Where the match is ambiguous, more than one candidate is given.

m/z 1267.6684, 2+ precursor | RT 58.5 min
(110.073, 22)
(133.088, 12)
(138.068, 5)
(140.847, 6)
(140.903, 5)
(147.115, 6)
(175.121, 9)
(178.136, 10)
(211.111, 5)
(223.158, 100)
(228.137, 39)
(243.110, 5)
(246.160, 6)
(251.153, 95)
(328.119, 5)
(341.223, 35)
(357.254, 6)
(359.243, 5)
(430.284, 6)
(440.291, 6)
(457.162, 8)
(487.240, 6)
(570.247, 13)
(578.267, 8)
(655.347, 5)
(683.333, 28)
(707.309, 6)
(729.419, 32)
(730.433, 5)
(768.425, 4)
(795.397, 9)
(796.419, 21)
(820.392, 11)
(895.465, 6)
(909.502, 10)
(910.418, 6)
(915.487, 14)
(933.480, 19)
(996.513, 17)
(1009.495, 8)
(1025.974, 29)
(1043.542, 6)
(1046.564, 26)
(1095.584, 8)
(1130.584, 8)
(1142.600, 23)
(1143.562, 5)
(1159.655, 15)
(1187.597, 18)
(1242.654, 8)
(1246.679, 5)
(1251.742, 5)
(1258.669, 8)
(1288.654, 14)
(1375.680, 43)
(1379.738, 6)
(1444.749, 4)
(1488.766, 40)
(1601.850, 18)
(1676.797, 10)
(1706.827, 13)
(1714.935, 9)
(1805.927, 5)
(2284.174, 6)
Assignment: HIPDDELLILSTGSQGEPMAALAR (prob. 99%)
Modifications: none; Chemical formula: C109H180N30O37S; Share of listed intensity explained: 66%; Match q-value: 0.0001; Observed mass: 2533.322 Da; Order not shown by the fragments: H1-I2, P3-D5, G16-E17, P18-A20
Peak annotations:
ion	m/z
a2	223.158
b2	251.153
y14	1375.680
y15	1488.766
y7	729.419
internal PDDELL	683.333
b9	1046.564
y22(2+)	1142.600
imm H	110.073
b8	933.480
y16	1601.850
y12	1187.597
b10	1159.655
y9	915.487
y13	1288.654
internal PDDEL	570.247
b7	820.392
y1	175.121
y17	1714.935
b5	578.267
y11	1130.584
internal PDDE	457.162
precursor-18(2+)	1258.669
y22	2284.174
y4	430.284
b6	707.309
y10	1043.542
y2	246.160
b11	1246.679
b17	1805.927
internal PDD	328.119
y3	359.243

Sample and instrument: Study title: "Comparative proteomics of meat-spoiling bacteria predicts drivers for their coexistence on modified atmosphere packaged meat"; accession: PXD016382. The digest was prepared with trypsin. Instrument: Q Exactive HF-X (fragmentation by HCD).